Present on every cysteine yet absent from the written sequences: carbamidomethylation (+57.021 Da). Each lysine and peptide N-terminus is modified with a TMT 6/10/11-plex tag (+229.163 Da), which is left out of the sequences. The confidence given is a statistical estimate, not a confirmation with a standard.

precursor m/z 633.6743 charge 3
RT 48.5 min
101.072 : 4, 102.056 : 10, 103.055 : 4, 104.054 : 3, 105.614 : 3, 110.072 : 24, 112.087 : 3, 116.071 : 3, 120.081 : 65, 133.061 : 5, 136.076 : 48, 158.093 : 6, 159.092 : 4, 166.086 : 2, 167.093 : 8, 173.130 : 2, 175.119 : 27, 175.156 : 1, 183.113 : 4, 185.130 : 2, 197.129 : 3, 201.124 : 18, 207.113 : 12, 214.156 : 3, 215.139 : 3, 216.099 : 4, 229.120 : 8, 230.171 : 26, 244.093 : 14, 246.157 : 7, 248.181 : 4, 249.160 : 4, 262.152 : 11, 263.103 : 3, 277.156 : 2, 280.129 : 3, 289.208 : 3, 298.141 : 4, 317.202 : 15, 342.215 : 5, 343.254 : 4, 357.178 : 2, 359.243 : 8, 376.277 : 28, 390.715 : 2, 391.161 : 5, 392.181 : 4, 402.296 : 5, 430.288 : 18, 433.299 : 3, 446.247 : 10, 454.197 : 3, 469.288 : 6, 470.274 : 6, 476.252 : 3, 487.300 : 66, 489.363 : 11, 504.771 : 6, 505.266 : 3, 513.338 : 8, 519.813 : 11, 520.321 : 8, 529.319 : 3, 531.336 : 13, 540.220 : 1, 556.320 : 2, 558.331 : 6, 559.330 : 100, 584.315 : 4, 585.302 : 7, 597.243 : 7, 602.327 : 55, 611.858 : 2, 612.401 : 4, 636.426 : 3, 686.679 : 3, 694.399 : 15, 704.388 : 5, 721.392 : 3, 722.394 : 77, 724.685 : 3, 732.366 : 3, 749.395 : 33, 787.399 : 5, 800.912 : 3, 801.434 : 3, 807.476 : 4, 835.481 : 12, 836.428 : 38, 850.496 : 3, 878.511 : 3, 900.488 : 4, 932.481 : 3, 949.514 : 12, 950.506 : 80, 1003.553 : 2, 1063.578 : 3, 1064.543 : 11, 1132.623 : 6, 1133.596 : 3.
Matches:
1. SLEYLDLSFN[Deamidated]QIAR - 0.99
Formula: C83[13C]4H136N19[15N]O27; Calculated mass: 1897.9988 Da; Precursor mass error: +1.2 ppm; Matched intensity: 76%; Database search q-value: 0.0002; Protein match: Lumican (LUM, P51884); Residues: 185-198; Protein's organism: Homo sapiens; Neutral mass: 1898.001 Da
Annotation: 175.119 [y_1], 246.157 [y_2], 359.243 [y_3], 487.300 [y_4], 602.327 [y_5], 749.395 [y_6], 836.428 [y_7], 949.514 [y_8], 1064.543 [y_9], 317.202 [b_1], 430.288 [b_2], 559.330 [b_3], 722.394 [b_4], 835.481 [b_5], 950.506 [b_6], 158.093 [y_1-NH3], 342.215 [y_3-NH3], 469.288 [y_4-H2O], 470.274 [y_4-NH3], 585.302 [y_5-NH3], 732.366 [y_6-NH3], 704.388 [b_4-H2O], 289.208 [a_1], 402.296 [a_2], 531.336 [a_3], 694.399 [a_4], 173.130 [int(LS-CO)], 183.113 [int(LS-H2O)], 185.130 [int(IA)], 201.124 [int(LS)], 216.099 [int(N[Deamidated]Q-CO)], 229.120 [int(LD)], 244.093 [int(N[Deamidated]Q)], 249.160 [int(YL-CO)], 263.103 [int(FN[Deamidated])], 277.156 [int(YL)], 357.178 [int(N[Deamidated]QI)], 391.161 [int(FN[Deamidated]Q)], 392.181 [int(YLD)], 505.266 [int(YLDL)], 101.072 [imm. Q], 102.056 [imm. E], 112.087 [imm. R-NH3], 120.081 [imm. F], 136.076 [imm. Y], 230.171 [tag ion]

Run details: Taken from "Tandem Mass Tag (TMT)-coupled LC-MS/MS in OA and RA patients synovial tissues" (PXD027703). The sample analysed here came from Homo sapiens. Recorded for this sample: run type: fraction series; material: synovial tissue; mixed groups: rheumatoid arthritis pools and osteoarthritis pools; extract: high pH reversed-phase peptide fraction. The protease used was trypsin. These are HCD spectra acquired on Q Exactive.